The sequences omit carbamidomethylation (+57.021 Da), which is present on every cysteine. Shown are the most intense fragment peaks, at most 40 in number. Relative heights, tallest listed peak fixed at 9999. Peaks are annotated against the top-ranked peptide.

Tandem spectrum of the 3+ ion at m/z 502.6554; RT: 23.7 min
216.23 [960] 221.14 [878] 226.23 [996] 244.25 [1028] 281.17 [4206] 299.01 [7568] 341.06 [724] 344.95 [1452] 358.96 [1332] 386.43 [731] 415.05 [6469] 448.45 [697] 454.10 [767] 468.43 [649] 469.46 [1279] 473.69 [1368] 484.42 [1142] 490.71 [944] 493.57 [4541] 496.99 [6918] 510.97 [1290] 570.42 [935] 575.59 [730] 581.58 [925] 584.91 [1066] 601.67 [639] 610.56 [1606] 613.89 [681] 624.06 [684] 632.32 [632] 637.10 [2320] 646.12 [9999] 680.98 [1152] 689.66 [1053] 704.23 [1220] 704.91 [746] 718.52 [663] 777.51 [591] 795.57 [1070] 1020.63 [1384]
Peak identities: 244.25 (y2), 570.42 (y5), 795.57 (y7), 1020.63 (y9), 510.97 (y9++), 610.56 (y11++), 646.12 (y12++), 473.69 (y13+++), 216.23 (b2), 581.58 (b11++), 226.23 (y2-H2O), 777.51 (y7-H2O), 601.67 (y11-H2O++), 637.10 (y12-H2O++), 468.43 (b5-H2O), 496.99 (prec-H2O+++)
ID: SKAAKPKPKPKTPK
Posterior probability: 0.99
Mods: none; Chemical formula: C69H124N20O17; Theoretical neutral mass: 1504.9453 Da; Bond coverage: 8 of 13; Protein: Histone H1.2-like (LOC110088264, A0A6J0V3M5); Organism: Pogona vitticeps; Measured neutral mass: 1504.944 Da; Residues the ladder does not order: A4-K5, P6-K7, P8-K9, P10-K11, P13-K14

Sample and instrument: Species sampled: Pogona vitticeps. Enzymatic digestion was performed using trypsin. The instrument was Orbitrap Fusion Lumos. Expect fragment mass errors of up to 0.5 m/z.